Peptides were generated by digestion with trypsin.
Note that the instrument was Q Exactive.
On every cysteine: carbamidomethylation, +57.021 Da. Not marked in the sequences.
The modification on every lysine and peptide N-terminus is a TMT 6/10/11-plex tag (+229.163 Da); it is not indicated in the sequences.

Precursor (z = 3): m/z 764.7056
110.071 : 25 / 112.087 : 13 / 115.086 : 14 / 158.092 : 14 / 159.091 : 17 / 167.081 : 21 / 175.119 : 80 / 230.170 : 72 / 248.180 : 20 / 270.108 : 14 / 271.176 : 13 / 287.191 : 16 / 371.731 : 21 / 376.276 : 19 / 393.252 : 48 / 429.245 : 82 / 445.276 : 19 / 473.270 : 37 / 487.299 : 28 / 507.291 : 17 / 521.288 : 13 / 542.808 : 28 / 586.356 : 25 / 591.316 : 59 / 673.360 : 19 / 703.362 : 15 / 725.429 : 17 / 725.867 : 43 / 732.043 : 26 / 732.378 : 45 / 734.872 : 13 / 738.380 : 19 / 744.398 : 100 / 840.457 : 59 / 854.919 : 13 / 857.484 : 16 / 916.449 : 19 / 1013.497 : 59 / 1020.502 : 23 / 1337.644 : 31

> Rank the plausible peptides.
GWLRDPSAS[Phospho]PGDAGEQAIR, firm

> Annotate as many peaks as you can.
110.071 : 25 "n/a" / 112.087 : 13 "imm(R-NH3)" / 115.086 : 14 "n/a" / 158.092 : 14 "y1-NH3" / 159.091 : 17 "imm(W)" / 167.081 : 21 "n/a" / 175.119 : 80 "y1" / 230.170 : 72 "whole tag" / 248.180 : 20 "n/a" / 270.108 : 14 "int. PGD" / 271.176 : 13 "y2-NH3" / 287.191 : 16 "b1" / 371.731 : 21 "b4²⁺" / 376.276 : 19 "n/a" / 393.252 : 48 "n/a" / 429.245 : 82 "b5²⁺" / 445.276 : 19 "a2" / 473.270 : 37 "b2" / 487.299 : 28 "y4" / 507.291 : 17 "n/a" / 521.288 : 13 "b7²⁺" / 542.808 : 28 "n/a" / 586.356 : 25 "b3" / 591.316 : 59 "b9-H3PO4²⁺" / 673.360 : 19 "y6" / 703.362 : 15 "n/a" / 725.429 : 17 "b4-NH3" / 725.867 : 43 "b12-H3PO4²⁺" / 732.043 : 26 "parent-H3PO4³⁺" / 732.378 : 45 "parent-H3PO4³⁺ 13C" / 734.872 : 13 "n/a" / 738.380 : 19 "n/a" / 744.398 : 100 "y7" / 840.457 : 59 "b5-NH3" / 854.919 : 13 "n/a" / 857.484 : 16 "b5" / 916.449 : 19 "y9" / 1013.497 : 59 "y10" / 1020.502 : 23 "n/a" / 1337.644 : 31 "y14-H3PO4"

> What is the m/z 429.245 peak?
The peak at m/z 429.245 belongs to b5²⁺, i.e. the first 5 residues (GWLRD), charge 2+.

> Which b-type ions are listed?
b1, b2, b3, b4, b5 and b7.